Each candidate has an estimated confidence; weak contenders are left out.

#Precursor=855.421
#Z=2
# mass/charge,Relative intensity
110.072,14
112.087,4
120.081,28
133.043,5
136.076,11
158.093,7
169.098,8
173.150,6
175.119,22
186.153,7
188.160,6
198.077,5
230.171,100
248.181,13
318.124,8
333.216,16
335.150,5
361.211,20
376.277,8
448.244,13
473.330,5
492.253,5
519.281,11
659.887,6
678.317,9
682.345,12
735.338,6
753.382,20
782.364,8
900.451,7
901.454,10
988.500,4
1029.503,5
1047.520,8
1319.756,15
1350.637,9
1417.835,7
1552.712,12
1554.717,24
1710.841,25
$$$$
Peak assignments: 230.171 whole tag | 120.081 imm F | 175.119 y1 | 361.211 b1 | 753.382 b5 | 333.216 a1 | 448.244 b2 | 682.345 b4 | 136.076 imm Y | 519.281 b3 | 1047.520 b7 | 318.124 y2-NH3 | 158.093 y1-NH3 | 900.451 b6 | 1029.503 b7-H2O | 335.150 y2 | 133.043 imm C(cam) | 112.087 imm R-NH3
Shortlist:
- [TMT6plex]-MSAYAFFVQTC[Carbamidomethyl]R | very high, 99%
Modifications: a TMT 6/10/11-plex tag on the N-terminus and carbamidomethylation on C11
Formula: C74[13C]4H117N18[15N]O20S2
Theoretical neutral mass: 1708.8268 Da
Explained intensity: 59%
Cleavages seen: 9 of 11
From protein: High mobility group protein B3 (HMGB3, O15347)
Organism: Homo sapiens

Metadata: Species of origin: Homo sapiens. Recorded for this sample: strain: iPSC line with NKX2-1 GFP and SFTPC tdTomato reporters; material: iPSC-derived alveolar epithelial type 2 cells; genotype: doxycycline-inducible KRAS G12D in AAVS1; extract: whole proteome; tmt mix: doxycycline vs vehicle. enzyme=trypsin. Analysis was carried out on Q Exactive HF-X. Multiply charged fragments may be listed at their singly charged m/z, since the data were charge-deconvoluted.